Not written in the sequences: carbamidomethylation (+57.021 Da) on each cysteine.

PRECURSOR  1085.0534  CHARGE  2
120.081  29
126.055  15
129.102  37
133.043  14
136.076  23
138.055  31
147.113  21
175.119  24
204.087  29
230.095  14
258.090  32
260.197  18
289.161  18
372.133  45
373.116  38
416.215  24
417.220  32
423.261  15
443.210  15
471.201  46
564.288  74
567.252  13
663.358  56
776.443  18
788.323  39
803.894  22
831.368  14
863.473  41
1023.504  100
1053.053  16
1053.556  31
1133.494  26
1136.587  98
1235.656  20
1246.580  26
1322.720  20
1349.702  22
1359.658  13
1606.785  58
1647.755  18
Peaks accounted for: 129.102 is y1-H2O; 136.076 is imm Y; 147.113 is y1; 260.197 is y2; 423.261 is y3; 1053.053 is precursor-CH4SO 2+; 1053.556 is precursor-CH4SO 2+ isotope; 1322.720 is y11
Peptide: TDLEM[Oxidation]QIESLKEELAYLK
Est. probability: 0.60
Alternatives: something else, probability 0.40

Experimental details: The sample analysed here came from Mus musculus. Cleavage enzyme: trypsin.